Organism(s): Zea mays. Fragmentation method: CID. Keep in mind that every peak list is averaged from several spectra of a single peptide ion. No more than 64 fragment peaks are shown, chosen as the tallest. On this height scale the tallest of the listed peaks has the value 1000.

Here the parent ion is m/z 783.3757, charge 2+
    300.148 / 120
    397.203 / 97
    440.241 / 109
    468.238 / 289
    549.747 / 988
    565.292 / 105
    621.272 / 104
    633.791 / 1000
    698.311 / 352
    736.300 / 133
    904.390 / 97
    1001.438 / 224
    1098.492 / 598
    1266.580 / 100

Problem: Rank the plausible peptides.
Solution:
1) AVEPAPPPAN(+0.98)GSGSGEK 99%

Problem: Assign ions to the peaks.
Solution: 633.791 -> y_14^2, 549.747 -> y_12^2, 1098.492 -> y_12, 698.311 -> y_15^2, 468.238 -> b_5, 1001.438 -> y_11, 736.300 -> y_8, 300.148 -> b_3, 440.241 -> a_5, 565.292 -> b_6, 621.272 -> y_7, 1266.580 -> y_14, 397.203 -> b_4, 904.390 -> y_10

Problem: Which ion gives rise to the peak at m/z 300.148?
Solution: m/z 300.148: b_3, the first 3 residues (AVE), charge 1+.

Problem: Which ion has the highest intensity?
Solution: m/z 633.791 is assigned as y_14^2, that is, the last 14 residues (PAPPPANGSGSGEK), charge 2+.

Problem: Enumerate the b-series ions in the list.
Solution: b3, b4, b5 and b6.

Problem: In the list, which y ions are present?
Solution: y7, y8, y10, y11, y12, y14 and y15.